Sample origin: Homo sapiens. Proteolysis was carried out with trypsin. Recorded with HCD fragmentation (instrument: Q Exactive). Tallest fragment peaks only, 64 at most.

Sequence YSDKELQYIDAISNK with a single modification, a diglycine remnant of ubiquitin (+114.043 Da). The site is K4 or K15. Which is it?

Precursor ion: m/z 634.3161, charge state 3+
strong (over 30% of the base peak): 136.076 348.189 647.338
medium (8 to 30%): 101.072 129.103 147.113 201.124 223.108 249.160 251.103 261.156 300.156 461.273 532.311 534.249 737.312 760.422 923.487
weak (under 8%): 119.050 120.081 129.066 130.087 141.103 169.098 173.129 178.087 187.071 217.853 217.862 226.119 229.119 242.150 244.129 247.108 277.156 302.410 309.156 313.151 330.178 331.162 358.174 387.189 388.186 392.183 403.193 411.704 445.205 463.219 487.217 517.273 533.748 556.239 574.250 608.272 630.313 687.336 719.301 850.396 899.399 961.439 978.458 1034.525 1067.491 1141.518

There is a fit between y3 at 348.189, y6 at 647.338 and y7 at 760.422 and K4, and none between y3 at 348.189, y6 at 647.338 and y7 at 760.422 and K15. The modification sits at K4, so the peptide is YSDK[GG]ELQYIDAISNK.

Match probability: 0.99
Fragment assignments: [(147.113, "y1"), (261.156, "y2"), (348.189, "y3"), (461.273, "y4"), (532.311, "y5"), (647.338, "y6"), (760.422, "y7"), (923.487, "y8"), (251.103, "b2"), (608.272, "b4"), (737.312, "b5"), (850.396, "b6"), (978.458, "b7"), (1141.518, "b8"), (129.103, "y1-H2O"), (130.087, "y1-NH3"), (244.129, "y2-NH3"), (330.178, "y3-H2O"), (331.162, "y3-NH3"), (630.313, "y6-NH3"), (1034.525, "y9-NH3"), (517.273, "y9-H2O^2"), (719.301, "b5-H2O"), (223.108, "a2"), (173.129, "internal-IS-CO"), (187.071, "internal-DA"), (201.124, "internal-IS"), (229.119, "internal-ID"), (242.150, "internal-LQ"), (249.160, "internal-YI-CO"), (277.156, "internal-YI"), (300.156, "internal-IDA"), (358.174, "internal-DK[GG]"), (387.189, "internal-DAIS"), (392.183, "internal-YID"), (445.205, "internal-SDK[GG]"), (463.219, "internal-YIDA"), (487.217, "internal-DK[GG]E"), (574.250, "internal-SDK[GG]E"), (101.072, "imm Q"), (136.076, "imm Y")]